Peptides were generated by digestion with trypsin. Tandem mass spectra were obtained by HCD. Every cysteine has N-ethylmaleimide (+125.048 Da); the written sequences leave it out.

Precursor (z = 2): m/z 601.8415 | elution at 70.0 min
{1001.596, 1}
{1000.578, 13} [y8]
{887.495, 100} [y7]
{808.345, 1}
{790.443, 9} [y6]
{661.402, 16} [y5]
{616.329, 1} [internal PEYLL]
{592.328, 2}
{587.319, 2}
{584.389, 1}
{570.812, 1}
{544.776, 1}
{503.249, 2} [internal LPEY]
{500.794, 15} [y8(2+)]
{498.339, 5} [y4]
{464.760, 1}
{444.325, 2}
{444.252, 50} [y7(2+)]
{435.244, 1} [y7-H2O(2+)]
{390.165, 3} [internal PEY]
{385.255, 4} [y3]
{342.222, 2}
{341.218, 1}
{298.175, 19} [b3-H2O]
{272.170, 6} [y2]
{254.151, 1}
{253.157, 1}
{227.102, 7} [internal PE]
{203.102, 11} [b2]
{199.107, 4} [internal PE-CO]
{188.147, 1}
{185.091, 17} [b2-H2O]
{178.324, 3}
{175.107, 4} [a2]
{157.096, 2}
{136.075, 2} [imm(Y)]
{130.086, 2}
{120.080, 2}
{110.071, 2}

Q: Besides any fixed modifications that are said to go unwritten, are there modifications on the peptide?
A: Negative.

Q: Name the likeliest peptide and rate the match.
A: TTLPEYLLPR, firm

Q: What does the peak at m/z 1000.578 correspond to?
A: m/z 1000.578 is labelled y8, which refers to the last 8 residues (LPEYLLPR), charge 1+.

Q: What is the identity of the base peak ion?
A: The peak at m/z 887.495 is the ion y7, which here means the last 7 residues (PEYLLPR), charge 1+.

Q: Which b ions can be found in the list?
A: b2.